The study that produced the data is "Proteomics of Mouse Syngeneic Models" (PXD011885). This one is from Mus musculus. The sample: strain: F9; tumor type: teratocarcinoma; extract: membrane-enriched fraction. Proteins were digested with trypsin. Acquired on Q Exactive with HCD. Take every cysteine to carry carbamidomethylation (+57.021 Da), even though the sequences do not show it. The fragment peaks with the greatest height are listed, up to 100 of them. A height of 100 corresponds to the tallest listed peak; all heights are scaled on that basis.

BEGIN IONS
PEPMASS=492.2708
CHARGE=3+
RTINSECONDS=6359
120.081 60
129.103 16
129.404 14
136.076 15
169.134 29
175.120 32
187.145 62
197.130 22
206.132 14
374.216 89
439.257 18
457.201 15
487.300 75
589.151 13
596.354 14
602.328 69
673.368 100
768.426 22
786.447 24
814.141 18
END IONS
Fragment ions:
175.120,y1 +R
374.216,y3 +AQ
487.300,y4 +L
602.328,y5 +D
673.368,y6 +A
786.447,y7 +L
169.134,PV-CO internal
197.130,PV internal
136.076,immonium Y
Proposed sequence: EYLSPVLADLAQR (prob. 0.99)
PTMs: none | Precursor error: +5.3 ppm | Bond coverage: 6 of 12 | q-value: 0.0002 | Protein: Ribosome-releasing factor 2, mitochondrial (Gfm2, Q8R2Q4) | Taxon: Mus musculus | Precursor neutral mass: 1473.791 Da | Residues whose order the peaks leave open: E1-V6, A11-Q12